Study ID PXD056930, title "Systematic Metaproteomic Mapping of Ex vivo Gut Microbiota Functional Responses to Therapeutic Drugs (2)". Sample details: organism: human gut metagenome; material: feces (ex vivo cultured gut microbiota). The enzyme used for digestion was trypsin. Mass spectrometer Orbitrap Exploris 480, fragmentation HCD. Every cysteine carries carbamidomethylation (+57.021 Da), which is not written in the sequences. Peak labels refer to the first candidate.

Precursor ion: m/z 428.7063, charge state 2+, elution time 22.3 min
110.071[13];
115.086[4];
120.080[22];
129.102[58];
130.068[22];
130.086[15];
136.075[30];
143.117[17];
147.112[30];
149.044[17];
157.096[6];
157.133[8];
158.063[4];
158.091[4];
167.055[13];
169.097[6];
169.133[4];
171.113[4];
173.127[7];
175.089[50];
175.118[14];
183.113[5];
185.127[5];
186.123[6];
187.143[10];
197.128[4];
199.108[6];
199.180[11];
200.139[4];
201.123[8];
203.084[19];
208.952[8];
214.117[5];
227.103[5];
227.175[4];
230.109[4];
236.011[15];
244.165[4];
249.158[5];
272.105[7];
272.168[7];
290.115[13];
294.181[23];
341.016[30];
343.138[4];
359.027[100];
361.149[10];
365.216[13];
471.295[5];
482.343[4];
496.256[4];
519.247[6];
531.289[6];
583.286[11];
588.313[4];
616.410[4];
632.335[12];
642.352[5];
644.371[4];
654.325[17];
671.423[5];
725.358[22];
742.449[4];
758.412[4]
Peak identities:
y1 +K: 147.112
y2 +F: 294.181
y3 +A: 365.216
y4 +M: 496.256
y5 +S: 583.286
y6 +A: 654.325
y7 +A: 725.358
b2 +MA: 203.084
b4 +AS: 361.149
y1-18: 129.102
y1-17: 130.086
b4-18: 343.138
a2: 175.089
int ASM-18: 272.105
int ASM: 290.115
imm(F): 120.080
What it could be: {"MAASMAFK": 0.99}
Mods: none; Formula: C37H61N9O10S2; Theoretical neutral mass: 855.3983 Da; Intensity explained: 40%; Bond coverage: 7 of 7; Residues the ladder does not order: none